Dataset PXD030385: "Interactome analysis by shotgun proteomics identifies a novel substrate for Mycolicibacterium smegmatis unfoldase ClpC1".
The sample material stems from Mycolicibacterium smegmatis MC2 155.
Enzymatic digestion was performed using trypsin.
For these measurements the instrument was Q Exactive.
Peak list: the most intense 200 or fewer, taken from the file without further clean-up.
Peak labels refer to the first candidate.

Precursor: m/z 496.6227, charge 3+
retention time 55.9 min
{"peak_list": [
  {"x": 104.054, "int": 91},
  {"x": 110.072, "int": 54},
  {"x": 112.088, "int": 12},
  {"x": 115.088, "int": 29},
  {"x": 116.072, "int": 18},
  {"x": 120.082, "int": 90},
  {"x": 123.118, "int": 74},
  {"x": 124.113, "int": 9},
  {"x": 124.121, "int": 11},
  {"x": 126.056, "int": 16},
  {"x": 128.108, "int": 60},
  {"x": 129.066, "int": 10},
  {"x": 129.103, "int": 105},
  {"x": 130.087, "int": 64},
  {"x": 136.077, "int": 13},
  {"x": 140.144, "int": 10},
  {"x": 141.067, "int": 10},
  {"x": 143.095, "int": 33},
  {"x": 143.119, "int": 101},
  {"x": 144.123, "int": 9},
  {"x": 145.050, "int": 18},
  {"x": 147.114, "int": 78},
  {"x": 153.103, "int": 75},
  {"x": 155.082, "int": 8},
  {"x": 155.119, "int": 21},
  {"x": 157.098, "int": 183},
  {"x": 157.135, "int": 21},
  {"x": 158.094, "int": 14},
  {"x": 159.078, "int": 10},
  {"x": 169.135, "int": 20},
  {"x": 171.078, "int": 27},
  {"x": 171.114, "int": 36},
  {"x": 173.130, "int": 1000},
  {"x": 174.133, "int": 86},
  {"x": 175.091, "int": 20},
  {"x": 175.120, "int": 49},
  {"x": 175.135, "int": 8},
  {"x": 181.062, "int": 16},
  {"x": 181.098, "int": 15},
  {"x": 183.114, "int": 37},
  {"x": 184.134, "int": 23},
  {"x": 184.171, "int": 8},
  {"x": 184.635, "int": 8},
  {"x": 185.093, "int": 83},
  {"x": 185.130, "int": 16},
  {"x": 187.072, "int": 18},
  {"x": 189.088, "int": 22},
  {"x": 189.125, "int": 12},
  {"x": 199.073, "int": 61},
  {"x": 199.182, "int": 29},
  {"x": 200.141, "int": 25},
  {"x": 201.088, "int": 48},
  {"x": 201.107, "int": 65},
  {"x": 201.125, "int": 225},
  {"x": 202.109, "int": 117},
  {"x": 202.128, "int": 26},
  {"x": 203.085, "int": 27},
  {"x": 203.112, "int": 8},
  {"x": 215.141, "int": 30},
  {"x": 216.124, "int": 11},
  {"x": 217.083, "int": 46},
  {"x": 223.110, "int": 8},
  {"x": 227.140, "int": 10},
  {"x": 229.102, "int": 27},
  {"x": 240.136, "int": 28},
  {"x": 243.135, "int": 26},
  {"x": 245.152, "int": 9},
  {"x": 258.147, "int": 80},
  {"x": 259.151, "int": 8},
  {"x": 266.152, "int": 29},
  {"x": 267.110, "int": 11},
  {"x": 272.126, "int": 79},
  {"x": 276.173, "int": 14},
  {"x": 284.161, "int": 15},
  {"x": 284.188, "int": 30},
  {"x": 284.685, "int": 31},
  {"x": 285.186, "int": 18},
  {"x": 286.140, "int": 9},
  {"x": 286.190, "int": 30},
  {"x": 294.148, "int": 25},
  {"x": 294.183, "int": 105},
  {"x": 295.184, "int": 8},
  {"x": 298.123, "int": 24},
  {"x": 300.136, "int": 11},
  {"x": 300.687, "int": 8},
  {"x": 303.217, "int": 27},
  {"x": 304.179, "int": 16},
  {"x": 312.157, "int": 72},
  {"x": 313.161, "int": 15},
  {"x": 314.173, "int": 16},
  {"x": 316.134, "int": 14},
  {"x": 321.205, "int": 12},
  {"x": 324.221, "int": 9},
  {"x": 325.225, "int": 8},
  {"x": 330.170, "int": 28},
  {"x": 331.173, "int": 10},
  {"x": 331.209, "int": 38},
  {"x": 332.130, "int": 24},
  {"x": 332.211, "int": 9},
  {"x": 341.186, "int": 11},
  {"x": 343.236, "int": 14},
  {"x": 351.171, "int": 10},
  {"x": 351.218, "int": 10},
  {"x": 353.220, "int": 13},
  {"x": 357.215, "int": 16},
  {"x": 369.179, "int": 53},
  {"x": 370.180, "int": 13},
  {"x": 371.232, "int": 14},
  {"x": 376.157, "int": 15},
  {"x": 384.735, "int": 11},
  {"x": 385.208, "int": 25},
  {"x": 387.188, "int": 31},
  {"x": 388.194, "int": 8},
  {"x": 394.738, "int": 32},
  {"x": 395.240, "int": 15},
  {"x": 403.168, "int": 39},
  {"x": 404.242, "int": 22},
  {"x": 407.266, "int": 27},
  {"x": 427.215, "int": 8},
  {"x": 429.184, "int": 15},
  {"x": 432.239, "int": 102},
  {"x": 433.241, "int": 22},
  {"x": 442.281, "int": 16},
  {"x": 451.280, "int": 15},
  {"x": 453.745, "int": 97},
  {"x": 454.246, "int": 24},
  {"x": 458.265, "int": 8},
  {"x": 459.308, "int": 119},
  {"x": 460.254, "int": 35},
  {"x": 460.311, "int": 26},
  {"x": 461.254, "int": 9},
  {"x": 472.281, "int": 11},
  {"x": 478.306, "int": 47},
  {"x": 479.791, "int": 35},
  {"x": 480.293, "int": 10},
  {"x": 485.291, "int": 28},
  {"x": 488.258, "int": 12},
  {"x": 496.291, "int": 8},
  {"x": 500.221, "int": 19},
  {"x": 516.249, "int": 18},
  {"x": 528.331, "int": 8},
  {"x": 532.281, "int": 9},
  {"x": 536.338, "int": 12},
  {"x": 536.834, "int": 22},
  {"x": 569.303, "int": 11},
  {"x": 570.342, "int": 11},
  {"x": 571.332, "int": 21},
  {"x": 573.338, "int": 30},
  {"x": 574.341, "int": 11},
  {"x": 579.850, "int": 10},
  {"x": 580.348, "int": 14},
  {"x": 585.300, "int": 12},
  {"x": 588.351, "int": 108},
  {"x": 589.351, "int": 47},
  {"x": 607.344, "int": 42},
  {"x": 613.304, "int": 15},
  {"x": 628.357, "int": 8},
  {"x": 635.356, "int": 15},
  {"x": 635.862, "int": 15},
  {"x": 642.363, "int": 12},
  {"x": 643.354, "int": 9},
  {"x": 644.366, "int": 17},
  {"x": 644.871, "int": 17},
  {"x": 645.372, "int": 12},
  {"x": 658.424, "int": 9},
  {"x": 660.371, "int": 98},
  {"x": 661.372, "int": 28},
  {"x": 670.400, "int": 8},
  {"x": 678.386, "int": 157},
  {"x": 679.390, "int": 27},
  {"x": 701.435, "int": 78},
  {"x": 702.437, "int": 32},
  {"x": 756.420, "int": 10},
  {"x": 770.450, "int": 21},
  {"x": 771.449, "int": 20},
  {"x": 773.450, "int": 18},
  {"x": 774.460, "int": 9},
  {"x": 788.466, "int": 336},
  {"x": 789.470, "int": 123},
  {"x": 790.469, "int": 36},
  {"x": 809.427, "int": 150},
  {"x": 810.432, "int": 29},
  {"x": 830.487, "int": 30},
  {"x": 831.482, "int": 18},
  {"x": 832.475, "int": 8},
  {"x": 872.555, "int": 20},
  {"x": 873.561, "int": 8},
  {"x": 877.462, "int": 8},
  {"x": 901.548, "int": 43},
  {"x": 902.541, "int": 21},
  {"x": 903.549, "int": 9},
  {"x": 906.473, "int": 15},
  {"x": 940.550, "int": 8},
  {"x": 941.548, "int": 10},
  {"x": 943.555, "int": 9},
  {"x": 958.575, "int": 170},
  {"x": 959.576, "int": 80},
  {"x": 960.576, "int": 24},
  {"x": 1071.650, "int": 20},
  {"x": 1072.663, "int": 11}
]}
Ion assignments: none
Top hit: unknown